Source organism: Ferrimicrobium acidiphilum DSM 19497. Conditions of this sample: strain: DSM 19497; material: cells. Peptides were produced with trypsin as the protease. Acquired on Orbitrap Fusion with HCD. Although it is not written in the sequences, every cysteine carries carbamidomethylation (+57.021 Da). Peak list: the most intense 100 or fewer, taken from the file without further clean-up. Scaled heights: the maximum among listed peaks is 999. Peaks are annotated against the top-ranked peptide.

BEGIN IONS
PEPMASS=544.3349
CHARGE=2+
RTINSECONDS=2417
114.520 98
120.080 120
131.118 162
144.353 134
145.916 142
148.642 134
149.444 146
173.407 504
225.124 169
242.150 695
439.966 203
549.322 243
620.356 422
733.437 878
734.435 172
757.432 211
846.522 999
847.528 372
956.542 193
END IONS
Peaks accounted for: 120.080 F immonium, 225.124 b(2)-NH3, 242.150 b(2), 549.322 y(4), 620.356 y(5), 733.437 y(6), 734.435 y(6) iso1, 846.522 y(7), 847.528 y(7) iso1
Assignment: LQIIAFLNR
Est. probability: 0.99
Modifications: none
Molecular formula: C51H86N14O12
Monoisotopic mass: 1086.6550 Da
Precursor mass error: +0.3 ppm
Bonds covered: 4 of 8
Neutral mass: 1086.655 Da
Residues whose order the peaks leave open: L1-Q2, F6-R9